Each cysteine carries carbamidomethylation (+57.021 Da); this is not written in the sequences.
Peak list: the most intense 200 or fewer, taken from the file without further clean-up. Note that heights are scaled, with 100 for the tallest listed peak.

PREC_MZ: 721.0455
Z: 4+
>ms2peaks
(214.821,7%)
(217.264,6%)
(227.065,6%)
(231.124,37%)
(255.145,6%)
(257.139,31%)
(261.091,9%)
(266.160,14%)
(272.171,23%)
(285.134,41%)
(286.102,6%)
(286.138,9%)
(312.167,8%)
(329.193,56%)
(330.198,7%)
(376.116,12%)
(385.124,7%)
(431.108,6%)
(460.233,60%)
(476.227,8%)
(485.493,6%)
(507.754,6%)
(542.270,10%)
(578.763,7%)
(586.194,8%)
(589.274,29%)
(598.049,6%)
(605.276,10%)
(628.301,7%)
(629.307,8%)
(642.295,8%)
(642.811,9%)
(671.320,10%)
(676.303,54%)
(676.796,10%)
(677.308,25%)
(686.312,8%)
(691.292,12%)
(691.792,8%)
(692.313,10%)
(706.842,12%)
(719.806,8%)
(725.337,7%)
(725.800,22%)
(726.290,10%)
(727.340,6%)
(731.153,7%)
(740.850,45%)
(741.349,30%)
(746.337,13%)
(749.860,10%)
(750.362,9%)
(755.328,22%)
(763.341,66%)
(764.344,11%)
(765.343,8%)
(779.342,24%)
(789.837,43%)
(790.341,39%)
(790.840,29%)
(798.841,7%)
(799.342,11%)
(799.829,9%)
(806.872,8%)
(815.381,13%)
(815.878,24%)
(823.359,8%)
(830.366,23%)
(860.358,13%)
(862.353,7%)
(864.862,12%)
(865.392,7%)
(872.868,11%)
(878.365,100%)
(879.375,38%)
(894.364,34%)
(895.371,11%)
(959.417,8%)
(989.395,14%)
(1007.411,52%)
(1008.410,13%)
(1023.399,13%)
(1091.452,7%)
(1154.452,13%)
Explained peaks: y2-17 = 255.145, HF-28 internal = 257.139, EM internal = 261.091, b2 = 266.160, y2 = 272.171, HF internal = 285.134, HF internal iso1 = 286.138, y3-17 = 312.167, y3 = 329.193, y3 iso1 = 330.198, y4 = 460.233, b9^2 = 507.754, b4 = 542.270, y5 = 589.274, b5 = 629.307, y6 = 676.303, y6 iso1 = 677.308, b12^2 = 691.292, b12^2 iso1 = 691.792, b15-98^2 = 749.860, b15-98^2 iso1 = 750.362, b14^2 = 755.328, y7 = 763.341, y7 iso1 = 764.344, y7 iso2 = 765.343, b15-18^2 = 789.837, b15-18^2 iso1 = 790.341, b15-18^2 iso2 = 790.840, b15^2 = 798.841, b15^2 iso1 = 799.342, b16-98^2 = 815.381, b16-98^2 iso1 = 815.878, y8-18 = 860.358, y8 = 878.365, y8 iso1 = 879.375, y9-18 = 989.395, y9 = 1007.411, y9 iso1 = 1008.410, y10 = 1154.452
Candidates, best first:
- KHFESTGRAS[Phospho]AEGASMM[Oxidation]EDSSEMGPR: more likely than not, 70%
- KHFEST[Phospho]GRASAEGASMM[Oxidation]EDSSEMGPR: less likely, 15%
- KHFES[Phospho]TGRASAEGASMM[Oxidation]EDSSEMGPR: less likely, 10%
Too few site-determining ions to place the modification firmly.
Measured neutral mass: 2880.153 Da

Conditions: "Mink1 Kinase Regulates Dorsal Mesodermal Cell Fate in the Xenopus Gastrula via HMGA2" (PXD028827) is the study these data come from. Sample source (organism): Xenopus tropicalis. Sample conditions: material: whole embryo lysate, soluble fraction; genotype: wild type; treatment: uninjected control; time: stage 11.5. MS instrument: LTQ Orbitrap Elite.